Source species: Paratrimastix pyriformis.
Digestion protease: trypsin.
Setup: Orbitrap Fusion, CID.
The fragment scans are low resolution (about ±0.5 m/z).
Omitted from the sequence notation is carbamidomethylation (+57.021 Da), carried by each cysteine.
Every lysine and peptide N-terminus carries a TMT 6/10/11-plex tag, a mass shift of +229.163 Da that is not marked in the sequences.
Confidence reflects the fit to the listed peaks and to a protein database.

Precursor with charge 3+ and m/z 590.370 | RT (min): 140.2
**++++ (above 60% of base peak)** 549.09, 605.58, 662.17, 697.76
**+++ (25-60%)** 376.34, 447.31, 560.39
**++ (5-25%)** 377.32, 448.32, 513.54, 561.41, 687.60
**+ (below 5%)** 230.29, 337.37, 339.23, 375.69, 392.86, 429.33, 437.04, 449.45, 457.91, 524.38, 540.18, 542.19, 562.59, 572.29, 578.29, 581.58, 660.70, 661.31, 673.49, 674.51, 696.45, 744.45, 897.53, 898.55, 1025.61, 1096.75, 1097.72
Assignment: TQIDPLQAILAK
Match confidence: 99%
Other possibilities: nothing close
Modified residues: only the fixed ones
Formula: C75[13C]8H143N17[15N]2O22
Calculated monoisotopic mass: 1768.0864 Da
Bonds covered: 7 of 11
Organism: Paratrimastix pyriformis
Fragment matches: {"y1": 376.34, "y1 13C": 377.32, "b5(2+)": 392.86, "y2-H2O": 429.33, "y2": 447.31, "y2 13C": 448.32, "b7(2+)": 513.54, "b8(2+)": 549.09, "y3": 560.39, "y3 13C": 561.41, "b9(2+)": 605.58, "b10(2+)": 662.17, "y4": 673.49, "y4 13C": 674.51, "b11(2+)": 697.76, "y5": 744.45, "b6": 897.53, "b6 13C": 898.55, "b7": 1025.61, "b8": 1096.75, "b8 13C": 1097.72}